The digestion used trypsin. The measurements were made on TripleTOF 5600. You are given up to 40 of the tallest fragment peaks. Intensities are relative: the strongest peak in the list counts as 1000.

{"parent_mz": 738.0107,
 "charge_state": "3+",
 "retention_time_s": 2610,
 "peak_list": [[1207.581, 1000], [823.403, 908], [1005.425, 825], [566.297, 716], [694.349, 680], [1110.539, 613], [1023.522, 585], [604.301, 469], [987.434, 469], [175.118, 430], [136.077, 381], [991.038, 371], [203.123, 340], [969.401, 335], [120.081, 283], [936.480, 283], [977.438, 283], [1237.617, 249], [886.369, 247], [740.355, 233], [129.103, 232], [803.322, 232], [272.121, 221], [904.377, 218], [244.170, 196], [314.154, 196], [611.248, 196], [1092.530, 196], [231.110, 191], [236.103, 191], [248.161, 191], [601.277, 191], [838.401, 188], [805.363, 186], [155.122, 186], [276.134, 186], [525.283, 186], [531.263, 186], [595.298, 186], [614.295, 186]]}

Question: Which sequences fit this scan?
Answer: FQTSHSDTTPSSLEQYVER
How sure: almost certain, 99%

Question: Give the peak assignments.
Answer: 1207.581: y10, 823.403: y6, 1005.425: b9, 566.297: y4, 694.349: y5, 1110.539: y9, 1023.522: y8, 604.301: y10(2+), 987.434: b9-H2O, 175.118: y1, 136.077: imm(Y), 120.081: imm(F), 936.480: y7, 886.369: b8-H2O, 803.322: b7, 904.377: b8, 1092.530: y9-H2O, 601.277: b5, 276.134: b2, 595.298: y10-H2O(2+)

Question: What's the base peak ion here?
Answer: The peak at m/z 1207.581 is the ion y10, which here means the last 10 residues (PSSLEQYVER), charge 1+.